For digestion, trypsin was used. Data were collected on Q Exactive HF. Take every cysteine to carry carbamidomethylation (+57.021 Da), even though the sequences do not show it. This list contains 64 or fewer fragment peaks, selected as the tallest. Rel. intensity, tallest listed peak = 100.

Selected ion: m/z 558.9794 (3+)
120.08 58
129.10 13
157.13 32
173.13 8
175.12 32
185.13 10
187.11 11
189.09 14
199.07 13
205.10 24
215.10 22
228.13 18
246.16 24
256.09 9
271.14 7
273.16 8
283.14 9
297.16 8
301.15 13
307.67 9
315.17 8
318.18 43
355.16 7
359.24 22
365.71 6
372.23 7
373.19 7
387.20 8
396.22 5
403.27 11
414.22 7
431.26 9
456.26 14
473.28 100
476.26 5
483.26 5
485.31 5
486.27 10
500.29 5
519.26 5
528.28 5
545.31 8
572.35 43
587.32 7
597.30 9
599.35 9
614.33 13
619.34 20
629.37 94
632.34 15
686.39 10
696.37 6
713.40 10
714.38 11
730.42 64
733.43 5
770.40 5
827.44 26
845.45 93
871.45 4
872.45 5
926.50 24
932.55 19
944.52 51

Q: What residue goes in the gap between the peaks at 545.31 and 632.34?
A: That is a gap of 87.03, so it matches serine (S) (residue mass 87.03).

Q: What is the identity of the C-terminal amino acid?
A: R, that is, arginine.

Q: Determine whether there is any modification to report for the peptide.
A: No modification to report.

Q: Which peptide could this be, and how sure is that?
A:
- FGLLNSVVDTGVNLAR	almost certain, 99%

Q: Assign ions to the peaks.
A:
mz,ion
175.12,y1
246.16,y2
359.24,y3
473.28,y4
572.35,y5
629.37,y6
730.42,y7
365.71,y7++
845.45,y8
944.52,y9
205.10,b2
318.18,b3
431.26,b4
545.31,b5
632.34,b6
456.26,y4-NH3
827.44,y8-H2O
414.22,y8-H2O++
926.50,y9-H2O
528.28,b5-NH3
614.33,b6-H2O
713.40,b7-H2O
714.38,b7-NH3
403.27,a4
157.13,int(LA-CO)
185.13,int(LA)
187.11,int(SV)
215.10,int(VD)
228.13,int(LN)
271.14,int(GVN)
283.14,int(NSV-H2O)
297.16,int(LNS-H2O)
301.15,int(NSV)
315.17,int(LNS)
120.08,Imm-F

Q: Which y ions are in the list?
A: y1, y2, y3, y4, y5, y6, y7, y8 and y9.